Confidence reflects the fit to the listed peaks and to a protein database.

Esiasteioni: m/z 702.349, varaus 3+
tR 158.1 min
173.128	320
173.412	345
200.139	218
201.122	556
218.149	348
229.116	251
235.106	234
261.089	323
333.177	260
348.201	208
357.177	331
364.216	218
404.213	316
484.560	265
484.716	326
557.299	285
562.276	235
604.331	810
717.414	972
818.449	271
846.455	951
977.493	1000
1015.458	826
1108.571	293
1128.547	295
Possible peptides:
1. TVVEQVEDDIMEISLADAK	99%
Mods: none | Elemental formula: C89H149N21O35S | Calculated monoisotopic mass: 2104.0246 Da | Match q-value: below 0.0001 | Protein's organism: Enterocloster hominis | Precursor neutral mass: 2104.025 Da
Annotation:
| m/z | ion |
|---|---|
| 218.149 | y2 |
| 333.177 | y3 |
| 404.213 | y4 |
| 604.331 | y6 |
| 717.414 | y7 |
| 846.455 | y8 |
| 977.493 | y9 |
| 201.122 | b2 |
| 557.299 | b5 |
| 1015.458 | b9 |
| 1128.547 | b10 |
| 200.139 | y2-H2O |
| 173.128 | a2 |
| 229.116 | internal-VE |
| 261.089 | internal-ME |
| 357.177 | internal-VEQ |

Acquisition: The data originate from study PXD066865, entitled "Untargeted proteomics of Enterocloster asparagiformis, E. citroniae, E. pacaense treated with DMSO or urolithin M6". Experimental condition: material: cell lysate; treatment: vehicle (DMSO); time: 4 h. The digestion used trypsin. Data were collected on Orbitrap Fusion.